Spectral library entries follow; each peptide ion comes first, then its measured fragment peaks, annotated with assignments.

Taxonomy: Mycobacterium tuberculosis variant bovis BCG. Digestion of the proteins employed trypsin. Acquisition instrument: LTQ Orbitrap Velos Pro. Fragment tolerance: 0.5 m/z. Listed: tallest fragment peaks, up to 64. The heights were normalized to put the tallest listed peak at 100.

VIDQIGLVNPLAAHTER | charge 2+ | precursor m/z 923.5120
405.29 6 y3
456.24 6 b4
494.27 5
524.35 5
542.26 20 y4
569.36 7 b5
608.21 6
609.32 5
610.51 4
613.29 28 y5
626.44 11 b6
684.38 20 y6
694.48 7
695.64 7
720.64 7
725.31 13
738.52 5
739.40 17 b7
740.49 6 b7 isotope
751.33 20
759.81 7
808.71 6
817.55 18 y15++
820.62 7 b8-H2O
821.51 6
822.50 4
838.53 21 b8
839.61 6 b8 isotope
853.21 4
854.03 5
860.84 4
865.58 5
879.47 5
894.45 74 y8
895.49 23 y8 isotope
896.66 7
901.16 6
902.16 8
904.71 6
905.66 26
906.58 14
909.74 14
911.16 5
914.54 8 parent-H2O++
952.62 9 b9
991.50 4 y9-NH3
1008.51 100 y9
1009.50 37 y9 isotope
1079.84 12
1080.63 12
1081.62 6
1087.19 12
1088.12 7
1107.57 47 y10
1108.58 19 y10 isotope
1120.61 4
1220.62 12 y11
1221.66 6 y11 isotope
1277.68 71 y12
1278.68 44 y12 isotope
1304.59 6
1390.83 11 y13
1391.80 5 y13 isotope
1441.82 6 b14
Estimated confidence: 99%

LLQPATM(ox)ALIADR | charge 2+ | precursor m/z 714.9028
213.07 9
227.18 7 b2
229.14 4
243.17 7
260.21 10
338.17 8 b3-NH3
342.20 52
343.25 8
355.27 13 b3
356.27 16
361.20 10 y3
373.34 23
374.29 5
410.31 11
411.33 4
427.33 20
428.31 4
437.32 5
441.29 6
451.32 7
455.29 81
456.33 17
469.35 21
470.35 5
474.29 8 y4
483.35 5
484.36 9
502.38 28
503.46 5
523.41 19 b5
524.40 5 b5 isotope
529.04 4
537.94 17 y10++
540.39 25
541.40 4
549.29 22
550.33 9
568.37 31
569.47 6
587.39 4 y5
592.98 32 y11-H2O++
599.29 5
601.88 28 y11++
633.56 26
657.17 10
658.28 12 y6 or y12++
677.33 4
679.43 8
693.69 4
696.54 12
697.54 8
701.89 5
702.95 8
705.04 5
790.51 4
805.43 5 y7
825.46 5 b8-NH3
906.52 5 y8
949.64 9
950.55 4
1010.61 4
1068.61 5 b10
1074.59 100 y10
1075.60 36 y10 isotope
Estimated confidence: 99%